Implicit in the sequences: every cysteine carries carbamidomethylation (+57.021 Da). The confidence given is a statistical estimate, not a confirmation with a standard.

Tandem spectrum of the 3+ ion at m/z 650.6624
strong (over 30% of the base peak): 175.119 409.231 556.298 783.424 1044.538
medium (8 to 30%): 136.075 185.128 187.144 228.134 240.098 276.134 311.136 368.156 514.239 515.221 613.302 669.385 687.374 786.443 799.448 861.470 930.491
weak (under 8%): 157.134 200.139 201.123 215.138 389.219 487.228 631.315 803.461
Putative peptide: QQAGFVFQNFNLFPHR (firm, 99%)
Elemental formula: C92H128N26O22 | Precursor error: -2.2 ppm | Matched intensity: 76% | Bond coverage: 8 of 15 | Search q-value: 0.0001 | From protein: Sulfur compound ABC transporter-ATP-binding subunit (sctC, Q88RA8) | Protein positions: 83-98 | Residues the ladder does not order: Q1-V6, F7-Q8, P14-H15
Peak assignments: {"y1+": 175.119, "int NL-CO": 200.139, "int NL": 228.134, "b2-NH3+": 240.098, "int FQ": 276.134, "b3-NH3+": 311.136, "b4-NH3+": 368.156, "y3+": 409.231, "b5-H2O+": 514.239, "b5-NH3+": 515.221, "y4+": 556.298, "b6-H2O+": 613.302, "b6+": 631.315, "y5+": 669.385, "y6+": 783.424, "y7+": 930.491, "y8+": 1044.538}

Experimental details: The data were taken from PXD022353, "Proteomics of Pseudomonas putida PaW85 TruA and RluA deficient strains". Taxon: Pseudomonas putida KT2440. Conditions of this sample: strain: PaW85 (KT2440 isogenic); material: whole cells; genotype: wild type; medium: M9 glucose + casamino acids; time: mid-log phase. Protein cleavage by trypsin. Instrument: LTQ Orbitrap XL.